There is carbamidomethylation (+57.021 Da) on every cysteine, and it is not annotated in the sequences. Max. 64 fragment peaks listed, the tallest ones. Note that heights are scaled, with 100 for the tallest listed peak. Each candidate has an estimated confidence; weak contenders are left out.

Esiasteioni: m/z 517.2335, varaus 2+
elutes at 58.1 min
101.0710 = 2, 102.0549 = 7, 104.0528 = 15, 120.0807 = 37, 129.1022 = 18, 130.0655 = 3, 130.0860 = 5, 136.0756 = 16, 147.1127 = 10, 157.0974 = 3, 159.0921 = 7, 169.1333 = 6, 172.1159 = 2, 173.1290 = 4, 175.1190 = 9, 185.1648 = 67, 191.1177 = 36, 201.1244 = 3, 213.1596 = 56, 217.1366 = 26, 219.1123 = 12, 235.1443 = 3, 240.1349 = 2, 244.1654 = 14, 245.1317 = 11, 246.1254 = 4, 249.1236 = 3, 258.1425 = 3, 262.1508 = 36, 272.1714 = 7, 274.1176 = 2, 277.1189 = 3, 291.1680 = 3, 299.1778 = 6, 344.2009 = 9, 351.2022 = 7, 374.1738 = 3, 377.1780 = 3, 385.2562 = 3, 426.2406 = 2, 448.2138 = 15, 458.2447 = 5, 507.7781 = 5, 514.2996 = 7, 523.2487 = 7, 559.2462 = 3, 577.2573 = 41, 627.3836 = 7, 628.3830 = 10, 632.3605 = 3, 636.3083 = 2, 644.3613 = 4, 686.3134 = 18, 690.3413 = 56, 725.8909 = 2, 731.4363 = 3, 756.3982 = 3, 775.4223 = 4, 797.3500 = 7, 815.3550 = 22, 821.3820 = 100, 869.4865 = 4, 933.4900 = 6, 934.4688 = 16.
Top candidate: AFEYGDGFK
Conf.: firm
Chemical formula: C49H64N10O15; Monoisotopic mass: 1032.4553 Da; Error: -2.7 ppm; Share of listed intensity explained: 27%; Bonds covered: 5 of 8; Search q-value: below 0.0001; Observed mass: 1032.452 Da; Order taken from the database: A1-F2, G5-D6, G7-F8
Peaks accounted for:
y1	147.11
y3	351.20
y5	523.25
y6	686.31
y7	815.36
b2	219.11
y1-H2O	129.10
y1-NH3	130.09
y4-H2O	448.21
y7-H2O	797.35
a2	191.12
E immonium	102.05
F immonium	120.08
Y immonium	136.08
Likely also present: VLMLEADSR/2 at m/z 517.27, with y1 175.12, b2 213.16, y2 262.15, b3 344.20, y3 377.18, y5 577.26, y6 690.34, y7 821.38, y8 934.47

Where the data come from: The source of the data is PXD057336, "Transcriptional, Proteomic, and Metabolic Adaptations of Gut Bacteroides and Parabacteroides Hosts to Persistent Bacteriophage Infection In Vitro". Peptides were produced with trypsin as the protease. Instrument = Orbitrap Exploris 480; fragmentation = HCD.